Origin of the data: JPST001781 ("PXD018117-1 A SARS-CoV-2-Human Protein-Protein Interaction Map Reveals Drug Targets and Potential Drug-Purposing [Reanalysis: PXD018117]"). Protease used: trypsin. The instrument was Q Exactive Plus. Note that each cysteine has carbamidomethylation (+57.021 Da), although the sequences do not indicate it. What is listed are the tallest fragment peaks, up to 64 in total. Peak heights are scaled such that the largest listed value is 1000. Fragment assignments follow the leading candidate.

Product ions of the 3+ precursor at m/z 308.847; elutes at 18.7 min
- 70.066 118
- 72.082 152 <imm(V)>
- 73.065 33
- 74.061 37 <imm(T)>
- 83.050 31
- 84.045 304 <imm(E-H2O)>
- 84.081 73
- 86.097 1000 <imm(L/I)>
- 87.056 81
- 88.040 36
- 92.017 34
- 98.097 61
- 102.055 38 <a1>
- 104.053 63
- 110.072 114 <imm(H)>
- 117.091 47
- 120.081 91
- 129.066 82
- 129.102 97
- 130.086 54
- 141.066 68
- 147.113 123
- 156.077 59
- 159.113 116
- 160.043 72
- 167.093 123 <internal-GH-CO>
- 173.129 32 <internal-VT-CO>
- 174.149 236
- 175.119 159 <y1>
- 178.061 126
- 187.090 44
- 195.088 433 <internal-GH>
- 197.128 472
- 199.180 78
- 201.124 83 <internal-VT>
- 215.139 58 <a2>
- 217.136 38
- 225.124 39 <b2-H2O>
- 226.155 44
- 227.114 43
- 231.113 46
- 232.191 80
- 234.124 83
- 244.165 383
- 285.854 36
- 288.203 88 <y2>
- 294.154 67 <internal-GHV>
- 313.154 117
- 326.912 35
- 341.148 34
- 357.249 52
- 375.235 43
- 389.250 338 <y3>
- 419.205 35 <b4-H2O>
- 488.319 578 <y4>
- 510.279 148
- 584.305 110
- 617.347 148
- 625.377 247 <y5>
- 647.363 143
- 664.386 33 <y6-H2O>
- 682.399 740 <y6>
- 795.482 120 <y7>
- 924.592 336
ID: ELGHVTLR (almost certain)
Molecular formula: C40H69N13O12; Monoisotopic mass: 923.5189 Da; Share of listed intensity explained: 53%; Backbone bonds with an ion: 7 of 7; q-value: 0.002; Precursor neutral mass: 923.519 Da